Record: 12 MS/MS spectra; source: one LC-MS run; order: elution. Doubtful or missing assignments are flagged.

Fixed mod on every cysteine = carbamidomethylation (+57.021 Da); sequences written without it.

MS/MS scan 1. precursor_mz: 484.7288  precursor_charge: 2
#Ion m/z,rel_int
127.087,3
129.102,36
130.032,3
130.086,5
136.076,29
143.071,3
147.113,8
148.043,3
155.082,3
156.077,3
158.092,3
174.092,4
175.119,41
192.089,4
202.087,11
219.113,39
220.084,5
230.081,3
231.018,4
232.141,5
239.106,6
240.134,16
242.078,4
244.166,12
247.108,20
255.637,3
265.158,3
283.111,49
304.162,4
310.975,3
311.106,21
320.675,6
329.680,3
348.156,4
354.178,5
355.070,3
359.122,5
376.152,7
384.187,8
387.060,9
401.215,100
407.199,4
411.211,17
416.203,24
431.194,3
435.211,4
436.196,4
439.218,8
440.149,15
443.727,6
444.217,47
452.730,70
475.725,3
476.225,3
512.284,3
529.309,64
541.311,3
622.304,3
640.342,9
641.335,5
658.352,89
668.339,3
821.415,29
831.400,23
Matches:
#1 M(ox)YEKPER [0.99]
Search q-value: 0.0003 | Peptide ends: one end was not made by the enzyme
Identified fragments: 175.12: y1 | 304.16: y2 | 401.22: y3 | 529.31: y4 | 265.16: y4++ | 658.35: y5 | 329.68: y5++ | 821.42: y6 | 411.21: y6++ | 311.11: b2 | 440.15: b3 | 158.09: y1-NH3 | 384.19: y3-NH3 | 512.28: y4-NH3 | 640.34: y5-H2O | 320.68: y5-H2O++ | 247.11: b2-CH4SO | 376.15: b3-CH4SO | 283.11: a2 | 452.73: prec-CH4SO++ | 475.73: prec-H2O++ | 136.08: imm. Y | 476.23: prec-H2O++ iso1

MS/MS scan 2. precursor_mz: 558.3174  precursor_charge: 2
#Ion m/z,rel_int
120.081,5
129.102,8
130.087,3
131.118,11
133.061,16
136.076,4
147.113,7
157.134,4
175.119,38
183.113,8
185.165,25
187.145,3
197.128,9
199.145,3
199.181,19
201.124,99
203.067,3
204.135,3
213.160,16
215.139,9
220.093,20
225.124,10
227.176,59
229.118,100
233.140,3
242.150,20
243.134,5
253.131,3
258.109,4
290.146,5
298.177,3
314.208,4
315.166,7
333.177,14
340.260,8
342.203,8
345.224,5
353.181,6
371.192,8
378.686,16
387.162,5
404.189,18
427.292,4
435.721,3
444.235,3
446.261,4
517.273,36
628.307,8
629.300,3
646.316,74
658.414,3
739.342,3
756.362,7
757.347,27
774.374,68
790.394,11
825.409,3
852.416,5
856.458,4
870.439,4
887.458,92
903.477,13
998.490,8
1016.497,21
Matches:
#1 VLLTENAEVK [0.65]
#2 another sequence or form [0.35]
Identified fragments: 147.11: y1 | 446.26: y4 | 790.39: y7 | 903.48: y8 | 213.16: b2 | 427.29: b4 | 129.10: y1-H2O | 130.09: y1-NH3 | 185.17: a2

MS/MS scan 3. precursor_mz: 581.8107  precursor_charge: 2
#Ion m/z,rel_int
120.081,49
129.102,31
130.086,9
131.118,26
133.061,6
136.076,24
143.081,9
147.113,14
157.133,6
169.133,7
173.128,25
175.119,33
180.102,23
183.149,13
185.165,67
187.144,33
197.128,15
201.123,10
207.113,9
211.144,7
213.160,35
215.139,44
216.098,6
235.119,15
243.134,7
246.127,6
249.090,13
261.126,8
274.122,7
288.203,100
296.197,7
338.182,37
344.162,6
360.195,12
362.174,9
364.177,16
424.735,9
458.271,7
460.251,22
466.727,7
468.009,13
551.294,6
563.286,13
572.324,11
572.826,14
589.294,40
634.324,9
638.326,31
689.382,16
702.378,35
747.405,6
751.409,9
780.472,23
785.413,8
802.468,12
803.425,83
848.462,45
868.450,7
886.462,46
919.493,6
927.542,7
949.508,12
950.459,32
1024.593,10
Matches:
#1 VLM(ox)TLEGDIR [0.99]
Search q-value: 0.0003 | Peptide ends: one end was not made by the enzyme
Identified fragments: 175.12: y1 | 288.20: y2 | 460.25: y4 | 589.29: y5 | 702.38: y6 | 803.43: y7 | 950.46: y8 | 213.16: b2 | 360.20: b3 | 785.41: y7-H2O | 886.46: y8-CH4SO | 466.73: y8-H2O++ | 296.20: b3-CH4SO | 185.17: a2 | 344.16: internal LM(ox)T-H2O | 362.17: internal LM(ox)T

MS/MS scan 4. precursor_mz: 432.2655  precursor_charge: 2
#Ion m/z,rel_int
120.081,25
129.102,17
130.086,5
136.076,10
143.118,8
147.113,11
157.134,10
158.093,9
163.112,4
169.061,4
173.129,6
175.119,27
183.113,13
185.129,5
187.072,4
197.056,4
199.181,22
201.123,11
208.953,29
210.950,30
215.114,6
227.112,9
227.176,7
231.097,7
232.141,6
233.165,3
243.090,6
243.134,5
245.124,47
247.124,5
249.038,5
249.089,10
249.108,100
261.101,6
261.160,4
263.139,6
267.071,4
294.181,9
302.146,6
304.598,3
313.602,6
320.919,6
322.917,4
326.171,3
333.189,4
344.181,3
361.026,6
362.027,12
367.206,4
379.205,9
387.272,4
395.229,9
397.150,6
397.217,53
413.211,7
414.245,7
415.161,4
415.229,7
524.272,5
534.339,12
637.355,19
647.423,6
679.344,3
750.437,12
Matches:
#1 ILLETFK [0.95]
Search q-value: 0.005 | Peptide ends: one end was not made by the enzyme
Identified fragments: 147.11: y1 | 294.18: y2 | 395.23: y3 | 524.27: y4 | 637.36: y5 | 750.44: y6 | 227.18: b2 | 129.10: y1-H2O | 130.09: y1-NH3 | 367.21: y6-NH3++ | 199.18: a2 | 120.08: imm. F

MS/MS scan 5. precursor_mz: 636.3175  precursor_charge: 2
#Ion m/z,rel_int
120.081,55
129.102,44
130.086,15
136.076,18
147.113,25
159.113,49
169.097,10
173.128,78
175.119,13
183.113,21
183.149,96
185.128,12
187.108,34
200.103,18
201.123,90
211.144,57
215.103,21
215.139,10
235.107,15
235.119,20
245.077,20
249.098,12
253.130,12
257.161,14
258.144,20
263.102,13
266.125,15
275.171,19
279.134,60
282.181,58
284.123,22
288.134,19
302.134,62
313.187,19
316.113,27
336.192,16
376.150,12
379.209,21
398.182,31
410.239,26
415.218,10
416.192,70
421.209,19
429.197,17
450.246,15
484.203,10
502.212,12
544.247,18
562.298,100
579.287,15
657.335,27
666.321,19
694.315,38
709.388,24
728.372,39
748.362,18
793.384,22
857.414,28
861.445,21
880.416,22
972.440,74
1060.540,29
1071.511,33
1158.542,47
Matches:
#1 ISVDEALQHPY [0.99]
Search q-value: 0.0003 | Peptide ends: one end was not made by the enzyme
Identified fragments: 279.13: y2 | 416.19: y3 | 544.25: y4 | 657.34: y5 | 857.41: y7 | 972.44: y8 | 1071.51: y9 | 1158.54: y10 | 201.12: b2 | 415.22: b4 | 398.18: y3-H2O | 183.11: b2-H2O | 282.18: b3-H2O | 173.13: a2 | 284.12: internal SVD-H2O | 302.13: internal SVD | 313.19: internal ALQ | 316.11: internal DEA | 379.21: internal LQH | 429.20: internal DEAL | 450.25: internal ALQH | 136.08: imm. Y

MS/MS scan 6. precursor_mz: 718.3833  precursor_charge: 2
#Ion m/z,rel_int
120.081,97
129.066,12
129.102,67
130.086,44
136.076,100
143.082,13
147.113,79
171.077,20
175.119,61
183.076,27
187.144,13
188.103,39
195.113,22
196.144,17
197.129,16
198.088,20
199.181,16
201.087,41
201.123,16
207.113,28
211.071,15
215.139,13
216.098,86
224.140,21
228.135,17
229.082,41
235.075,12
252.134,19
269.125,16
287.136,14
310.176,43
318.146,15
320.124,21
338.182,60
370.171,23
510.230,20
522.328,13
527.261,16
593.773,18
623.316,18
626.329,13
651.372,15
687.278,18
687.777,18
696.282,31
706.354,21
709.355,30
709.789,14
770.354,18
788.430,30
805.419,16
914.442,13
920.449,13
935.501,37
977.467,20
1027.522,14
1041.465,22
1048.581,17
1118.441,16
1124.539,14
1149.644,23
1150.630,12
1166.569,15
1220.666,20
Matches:
#1 NTATIFHELVYK [0.99]
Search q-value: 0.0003 | Peptide ends: one end was not made by the enzyme
Identified fragments: 147.11: y1 | 310.18: y2 | 522.33: y4 | 651.37: y5 | 788.43: y6 | 935.50: y7 | 1048.58: y8 | 1220.67: y10 | 216.10: b2 | 287.14: b3 | 914.44: b8 | 1027.52: b9 | 129.10: y1-H2O | 130.09: y1-NH3 | 198.09: b2-H2O | 269.13: b3-H2O | 370.17: b4-H2O | 188.10: a2 | 187.14: internal TI-CO | 197.13: internal TI-H2O | 215.14: internal TI | 527.26: internal IFHE | 120.08: imm. F | 136.08: imm. Y

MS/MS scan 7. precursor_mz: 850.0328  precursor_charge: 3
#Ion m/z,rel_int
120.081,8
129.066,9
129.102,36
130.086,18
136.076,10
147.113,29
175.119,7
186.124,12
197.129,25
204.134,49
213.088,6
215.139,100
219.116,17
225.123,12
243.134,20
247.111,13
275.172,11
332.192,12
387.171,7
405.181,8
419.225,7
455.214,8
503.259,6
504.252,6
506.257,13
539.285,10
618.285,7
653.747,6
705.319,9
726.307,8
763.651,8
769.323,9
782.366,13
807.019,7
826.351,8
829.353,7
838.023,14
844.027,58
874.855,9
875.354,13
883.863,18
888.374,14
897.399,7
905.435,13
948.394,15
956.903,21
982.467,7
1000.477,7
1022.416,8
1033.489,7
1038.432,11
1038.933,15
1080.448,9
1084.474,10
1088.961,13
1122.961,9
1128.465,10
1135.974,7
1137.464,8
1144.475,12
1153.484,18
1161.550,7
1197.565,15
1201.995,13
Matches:
#1 EIETYHNLLEGGQEDFESSGAGK with a potassium ion in place of a proton (+37.956 Da); the site is not settled [0.90]
Identified fragments: 147.11: y1 | 204.13: y2 | 275.17: y3 | 332.19: y4 | 419.23: y5 | 506.26: y6 | 782.37: y8 | 897.40: y9 | 653.75: y13++ | 888.37: y17++ | 956.90: y18++ | 1038.43: y19++ | 1088.96: y20++ | 726.31: y20+++ | 1153.48: y21++ | 769.32: y21+++ | 807.02: y22+++ | 243.13: b2 | 387.17: b6++ | 1000.48: b8 | 826.35: b14++ | 883.86: b15++ | 1137.46: b20++ | 129.10: y1-H2O | 130.09: y1-NH3 | 186.12: y2-H2O | 1080.45: y20-NH3++ | 1144.48: y21-H2O++ | 225.12: b2-H2O | 455.21: b4-H2O | 618.29: b5-H2O | 982.47: b8-H2O | 874.86: b15-H2O++ | 875.35: b15-NH3++ | 948.39: b16-H2O++ | 1128.47: b20-H2O++ | 215.14: a2 | 844.03: prec-H2O+++ | 129.07: internal GA | 120.08: imm. F | 136.08: imm. Y | 1038.93: y19++ iso1

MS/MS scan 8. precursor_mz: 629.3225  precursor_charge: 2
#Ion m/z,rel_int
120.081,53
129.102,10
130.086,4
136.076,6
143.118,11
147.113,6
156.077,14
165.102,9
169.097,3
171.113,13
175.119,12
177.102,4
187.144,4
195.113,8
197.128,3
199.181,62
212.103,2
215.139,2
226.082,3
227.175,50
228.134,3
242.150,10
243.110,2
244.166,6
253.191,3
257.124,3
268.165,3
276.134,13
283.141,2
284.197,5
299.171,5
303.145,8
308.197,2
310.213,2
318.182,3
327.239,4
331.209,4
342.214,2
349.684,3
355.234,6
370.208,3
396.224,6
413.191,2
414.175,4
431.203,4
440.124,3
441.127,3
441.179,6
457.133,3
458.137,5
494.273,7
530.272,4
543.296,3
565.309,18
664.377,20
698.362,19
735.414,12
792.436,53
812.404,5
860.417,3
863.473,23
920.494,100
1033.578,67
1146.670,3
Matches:
#1 GLFQNPAVQFH [0.95]
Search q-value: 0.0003 | Peptide ends: one end was not made by the enzyme
Identified fragments: 156.08: y1 | 303.15: y2 | 431.20: y3 | 530.27: y4 | 698.36: y6 | 349.68: y6++ | 812.40: y7 | 171.11: b2 | 318.18: b3 | 413.19: y3-H2O | 414.18: y3-NH3 | 143.12: a2 | 120.08: imm. F

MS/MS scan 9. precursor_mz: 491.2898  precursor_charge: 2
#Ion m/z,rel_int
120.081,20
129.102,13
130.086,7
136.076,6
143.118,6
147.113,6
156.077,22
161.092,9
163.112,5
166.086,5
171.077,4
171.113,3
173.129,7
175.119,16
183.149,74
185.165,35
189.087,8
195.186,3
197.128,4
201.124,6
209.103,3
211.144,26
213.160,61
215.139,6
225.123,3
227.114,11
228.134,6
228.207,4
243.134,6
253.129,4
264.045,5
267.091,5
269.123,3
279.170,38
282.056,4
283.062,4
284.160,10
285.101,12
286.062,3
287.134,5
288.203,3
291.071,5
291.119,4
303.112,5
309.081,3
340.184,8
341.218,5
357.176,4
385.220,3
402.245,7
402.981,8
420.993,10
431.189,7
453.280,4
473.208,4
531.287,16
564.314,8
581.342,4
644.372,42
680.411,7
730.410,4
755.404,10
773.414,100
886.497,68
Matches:
#1 TSLVQLLAH [0.90]
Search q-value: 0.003 | Peptide ends: one end was not made by the enzyme
Identified fragments: 156.08: y1 | 227.11: y2 | 453.28: y4 | 581.34: y5 | 680.41: y6 | 189.09: b2 | 209.10: y2-H2O | 564.31: y5-NH3 | 171.08: b2-H2O | 284.16: b3-H2O | 161.09: a2

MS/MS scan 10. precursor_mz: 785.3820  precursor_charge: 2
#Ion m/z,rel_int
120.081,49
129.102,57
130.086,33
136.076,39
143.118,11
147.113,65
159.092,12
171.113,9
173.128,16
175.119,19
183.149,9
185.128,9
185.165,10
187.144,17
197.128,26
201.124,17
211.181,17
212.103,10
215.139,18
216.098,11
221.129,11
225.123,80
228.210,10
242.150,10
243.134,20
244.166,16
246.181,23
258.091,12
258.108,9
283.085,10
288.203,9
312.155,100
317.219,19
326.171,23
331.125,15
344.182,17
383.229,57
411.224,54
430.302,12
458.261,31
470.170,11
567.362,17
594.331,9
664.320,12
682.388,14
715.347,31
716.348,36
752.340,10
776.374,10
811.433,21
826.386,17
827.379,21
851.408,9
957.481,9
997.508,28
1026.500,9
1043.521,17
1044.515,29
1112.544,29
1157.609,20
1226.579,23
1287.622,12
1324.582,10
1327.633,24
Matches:
#1 (ac)-SLTNDWEDHLAVK [0.90]
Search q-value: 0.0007
Identified fragments: 147.11: y1 | 246.18: y2 | 317.22: y3 | 430.30: y4 | 567.36: y5 | 682.39: y6 | 811.43: y7 | 997.51: y8 | 1112.54: y9 | 1226.58: y10 | 1327.63: y11 | 664.32: y11++ | 243.13: b2 | 344.18: b3 | 1324.58: b11 | 129.10: y1-H2O | 130.09: y1-NH3 | 225.12: b2-H2O | 326.17: b3-H2O | 215.14: a2 | 776.37: prec-H2O++ | 331.13: internal TND | 159.09: imm. W

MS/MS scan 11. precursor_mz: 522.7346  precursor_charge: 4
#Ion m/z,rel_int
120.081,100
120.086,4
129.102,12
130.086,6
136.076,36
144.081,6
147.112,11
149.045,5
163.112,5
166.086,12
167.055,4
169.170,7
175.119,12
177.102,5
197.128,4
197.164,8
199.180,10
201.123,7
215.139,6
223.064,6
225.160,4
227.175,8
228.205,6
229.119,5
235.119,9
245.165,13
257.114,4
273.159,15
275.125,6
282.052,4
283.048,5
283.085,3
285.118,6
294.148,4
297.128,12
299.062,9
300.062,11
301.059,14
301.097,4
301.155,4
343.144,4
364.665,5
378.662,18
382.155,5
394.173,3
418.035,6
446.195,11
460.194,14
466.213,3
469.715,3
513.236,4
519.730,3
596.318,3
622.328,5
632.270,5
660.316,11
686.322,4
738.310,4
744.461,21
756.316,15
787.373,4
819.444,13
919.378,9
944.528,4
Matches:
#1 HHHTDGAYFGTGFPHM(ox)LF [0.85]
#2 another sequence or form [0.15]
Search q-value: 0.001 | Peptide ends: one end was not made by the enzyme
Identified fragments: 166.09: y1 | 660.32: y5 | 275.13: b2 | 513.24: b4 | 343.14: b6++ | 756.32: b7 | 378.66: b7++ | 919.38: b8 | 460.19: b8++ | 596.32: y5-CH4SO | 257.11: b2-H2O | 394.17: b3-H2O | 738.31: b7-H2O | 632.27: b12-H2O++ | 235.12: internal PH | 382.16: internal PHM(ox) | 120.08: imm. F | 136.08: imm. Y

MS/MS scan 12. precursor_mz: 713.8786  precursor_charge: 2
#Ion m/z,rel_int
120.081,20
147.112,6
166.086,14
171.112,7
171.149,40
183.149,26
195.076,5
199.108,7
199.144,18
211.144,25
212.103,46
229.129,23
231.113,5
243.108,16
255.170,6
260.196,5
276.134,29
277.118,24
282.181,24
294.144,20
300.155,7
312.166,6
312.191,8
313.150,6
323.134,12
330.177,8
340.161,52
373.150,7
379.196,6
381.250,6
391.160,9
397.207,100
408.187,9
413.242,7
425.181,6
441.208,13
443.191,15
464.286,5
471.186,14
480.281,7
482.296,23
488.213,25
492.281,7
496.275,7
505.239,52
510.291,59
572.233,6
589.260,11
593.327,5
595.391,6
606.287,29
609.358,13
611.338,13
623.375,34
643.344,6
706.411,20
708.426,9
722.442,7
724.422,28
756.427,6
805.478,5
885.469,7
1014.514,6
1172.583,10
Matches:
#1 (ac)-VLGTEELYGYLK [0.40]
#2 another sequence or form [0.60]
Identified fragments: 147.11: y1 | 260.20: y2 | 480.28: y4 | 643.34: y5 | 756.43: y6 | 885.47: y7 | 1014.51: y8 | 1172.58: y10 | 255.17: b2 | 312.19: b3 | 413.24: b4

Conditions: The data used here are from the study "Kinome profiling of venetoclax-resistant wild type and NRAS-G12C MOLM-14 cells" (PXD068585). This one is from Homo sapiens. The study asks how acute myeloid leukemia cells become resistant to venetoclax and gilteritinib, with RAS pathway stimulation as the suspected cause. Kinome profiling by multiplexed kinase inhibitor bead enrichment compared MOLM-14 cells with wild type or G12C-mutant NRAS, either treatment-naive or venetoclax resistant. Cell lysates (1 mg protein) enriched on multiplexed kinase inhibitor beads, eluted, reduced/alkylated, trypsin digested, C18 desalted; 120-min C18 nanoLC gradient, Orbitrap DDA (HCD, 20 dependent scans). The sample: strain: MOLM-14; material: cells; genotype: NRAS G12C; extract: multiplexed kinase inhibitor bead enrichment. Digestion protease: trypsin. The fragmentation method was HCD, and the measurements were made on Q Exactive HF.